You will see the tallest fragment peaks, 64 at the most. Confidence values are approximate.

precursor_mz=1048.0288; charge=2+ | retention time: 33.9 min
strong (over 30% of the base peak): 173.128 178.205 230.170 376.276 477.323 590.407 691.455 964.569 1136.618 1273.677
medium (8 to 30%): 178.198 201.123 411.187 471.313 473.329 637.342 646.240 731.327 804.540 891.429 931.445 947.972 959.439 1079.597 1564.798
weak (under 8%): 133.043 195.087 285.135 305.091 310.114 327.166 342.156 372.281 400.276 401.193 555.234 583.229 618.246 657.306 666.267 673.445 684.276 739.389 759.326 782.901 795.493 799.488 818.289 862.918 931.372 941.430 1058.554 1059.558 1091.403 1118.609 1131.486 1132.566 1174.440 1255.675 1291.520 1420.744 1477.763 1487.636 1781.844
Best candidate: TVIGC(+57.02)SGFHGDC(+57.02)LTLTK(+229.16)
Confidence: 99%
Mods: carbamidomethylation on C5, carbamidomethylation on C12 and a TMT 6/10/11-plex tag on K17; Calculated monoisotopic mass: 2094.0441 Da; Precursor mass error: -0.5 ppm; Intensity explained: 77%; Backbone bonds with an ion: 15 of 16; Protein's organism: Mus musculus; Order taken from the database: T1-V2
Identified fragments: C(cam) immonium (133.043); a2 (173.128); internal HG (195.087); b2 (201.123); whole tag (230.170); internal FH (285.135); internal GC(+57.02)S (305.091); internal HGD (310.114); internal GFH (342.156); y1 (376.276); y2 (477.323); y3 (590.407); y9^2+ (637.342); b7-H2O (657.306); y4-H2O (673.445); y4 (691.455); y11^2+ (739.389); y12^2+ (782.901); y5 (804.540); y13^2+ (862.918); y14^2+ (891.429); a9 (931.445); b9-H2O (941.430); y15^2+ (947.972); b9 (959.439); y6 (964.569); y7 (1079.597); y8-H2O (1118.609); b11 (1131.486); y8 (1136.618); y9-H2O (1255.675); y9 (1273.677); b12 (1291.520); y10 (1420.744); y11 (1477.763); b14-H2O (1487.636); y12 (1564.798); y14 (1781.844)

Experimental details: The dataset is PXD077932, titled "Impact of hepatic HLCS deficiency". Organism: Mus musculus. Conditions of this sample: run type: fraction series; material: liver; genotype: Hlcs floxed; time: 24 h fasted; tmt mix: eGFP-injected control and iCre-injected Hlcs liver knockout; fraction: 1. The peptides come from proteins digested with trypsin. Which instrument and fragmentation? Orbitrap Fusion Lumos and HCD.